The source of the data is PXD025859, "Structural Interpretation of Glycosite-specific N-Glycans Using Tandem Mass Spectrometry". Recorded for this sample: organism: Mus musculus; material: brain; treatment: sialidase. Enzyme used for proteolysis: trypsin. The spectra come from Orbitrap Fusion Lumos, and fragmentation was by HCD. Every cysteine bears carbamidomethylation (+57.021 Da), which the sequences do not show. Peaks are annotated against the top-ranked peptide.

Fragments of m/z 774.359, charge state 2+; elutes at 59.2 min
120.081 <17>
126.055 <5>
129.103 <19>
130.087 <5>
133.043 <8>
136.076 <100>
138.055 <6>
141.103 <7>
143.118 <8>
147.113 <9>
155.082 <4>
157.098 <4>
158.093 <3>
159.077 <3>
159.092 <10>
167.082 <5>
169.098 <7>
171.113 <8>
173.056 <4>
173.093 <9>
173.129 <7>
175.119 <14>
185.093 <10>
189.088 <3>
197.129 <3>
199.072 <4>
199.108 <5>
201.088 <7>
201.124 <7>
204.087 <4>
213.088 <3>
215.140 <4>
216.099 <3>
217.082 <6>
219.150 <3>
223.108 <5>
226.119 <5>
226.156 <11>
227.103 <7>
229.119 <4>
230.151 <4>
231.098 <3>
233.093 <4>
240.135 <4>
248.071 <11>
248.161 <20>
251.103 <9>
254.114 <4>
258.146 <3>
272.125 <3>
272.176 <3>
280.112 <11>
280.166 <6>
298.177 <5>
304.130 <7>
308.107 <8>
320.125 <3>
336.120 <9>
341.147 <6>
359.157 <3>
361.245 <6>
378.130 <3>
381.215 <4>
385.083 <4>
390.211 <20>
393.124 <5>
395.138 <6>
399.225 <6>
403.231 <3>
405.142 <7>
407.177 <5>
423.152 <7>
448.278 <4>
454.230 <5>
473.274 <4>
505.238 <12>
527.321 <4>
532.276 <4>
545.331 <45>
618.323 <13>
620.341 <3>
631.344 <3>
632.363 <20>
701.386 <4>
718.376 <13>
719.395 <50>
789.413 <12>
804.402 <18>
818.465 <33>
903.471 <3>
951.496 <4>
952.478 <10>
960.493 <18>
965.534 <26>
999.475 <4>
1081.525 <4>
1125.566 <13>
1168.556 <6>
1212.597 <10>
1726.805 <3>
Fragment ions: 147.113 is y1 +K; 248.161 is y2 +T; 361.245 is y3 +I; 448.278 is y4 +S; 545.331 is y5 +P; 632.363 is y6 +S; 719.395 is y7 +S; 818.465 is y8 +V; 965.534 is y9 +F; 1125.566 is y10 +C; 1212.597 is y11 +S; 173.056 is b2 +GN(deam); 336.120 is b3 +Y; 423.152 is b4 +S; 129.103 is y1-H2O; 130.087 is y1-NH3; 230.151 is y2-H2O; 527.321 is y5-H2O; 701.386 is y7-H2O; 405.142 is b4-H2O; 157.098 is int(SP-CO); 167.082 is int(SP-H2O); 173.129 is int(SI-CO); 185.093 is int(SP); 197.129 is int(IT-H2O); 201.124 is int(SI); 215.140 is int(IT); 223.108 is int(YS-CO); 233.093 is int(YS-H2O); 248.071 is int(SC); 251.103 is int(YS); 254.114 is int(SSP-H2O); 272.125 is int(SSP); 280.112 is int(CF-CO); 280.166 is int(PSI-H2O); 298.177 is int(PSI); 308.107 is int(CF); 359.157 is int(SSPS); 395.138 is int(SCF); 399.225 is int(PSIT); 407.177 is int(CFV); 120.081 is immonium F; 133.043 is immonium C(cam); 136.076 is immonium Y
Interpretation: GN(deam)YSCFVSSPSITK (0.99)
Modified residues: deamidation on N2; Elemental formula: C67H102N16O24S; Monoisotopic mass: 1546.6974 Da; Matched intensity: 61%; Measured neutral mass: 1546.703 Da; Order not shown by the fragments: G1-N2